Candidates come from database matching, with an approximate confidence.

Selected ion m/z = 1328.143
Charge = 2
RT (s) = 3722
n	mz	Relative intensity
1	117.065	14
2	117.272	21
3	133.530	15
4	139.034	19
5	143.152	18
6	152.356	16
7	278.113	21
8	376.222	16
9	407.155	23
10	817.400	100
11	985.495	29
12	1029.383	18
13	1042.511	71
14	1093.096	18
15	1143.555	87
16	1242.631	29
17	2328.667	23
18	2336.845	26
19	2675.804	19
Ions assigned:
y4 376.222
y8 817.400
y10 +PA 985.495
y11 +G 1042.511
y12 +T 1143.555
y13 +V 1242.631
b2 +NY 278.113
b3 +E 407.155
Top hit: NYEASVDSLTFSVVTGPAPSQEAGTK, probability 90%
PTMs: none
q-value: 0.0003
Organism: Homo sapiens

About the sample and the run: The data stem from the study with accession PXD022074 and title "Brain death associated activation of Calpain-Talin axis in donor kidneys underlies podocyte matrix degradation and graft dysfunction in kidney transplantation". The sample was sourced from Homo sapiens. Conditions of this sample: run type: fraction series; material: kidney cortex biopsy, pooled; fraction: gel slice 09. Digestion was done with trypsin. The data come from Q Exactive HF.